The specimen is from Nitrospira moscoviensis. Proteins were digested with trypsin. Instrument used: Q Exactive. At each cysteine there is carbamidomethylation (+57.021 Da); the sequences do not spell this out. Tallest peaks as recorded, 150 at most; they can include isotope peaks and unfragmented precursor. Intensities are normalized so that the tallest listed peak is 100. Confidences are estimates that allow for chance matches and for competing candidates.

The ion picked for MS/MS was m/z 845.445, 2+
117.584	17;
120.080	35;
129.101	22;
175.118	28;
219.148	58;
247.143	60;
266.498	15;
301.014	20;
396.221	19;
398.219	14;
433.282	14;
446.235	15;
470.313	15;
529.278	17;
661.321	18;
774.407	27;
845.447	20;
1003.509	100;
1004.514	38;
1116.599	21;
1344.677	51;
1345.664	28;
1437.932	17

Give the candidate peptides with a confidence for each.
1. VFVGGNLGTALSQAAER, 99%

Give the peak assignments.
| m/z | ion |
|---|---|
| 120.080 | Imm-F |
| 175.118 | y1 |
| 219.148 | a2 |
| 247.143 | b2 |
| 446.235 | y4 |
| 661.321 | y6 |
| 774.407 | y7 |
| 845.447 | parent²⁺ |
| 1003.509 | y10 |
| 1004.514 | y10+i |
| 1116.599 | b12 |
| 1344.677 | y14 |

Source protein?
UDP-N-acetylmuramoylalanine--D-glutamate ligase (murD, A0A0K2G7V7), residues 143 to 159.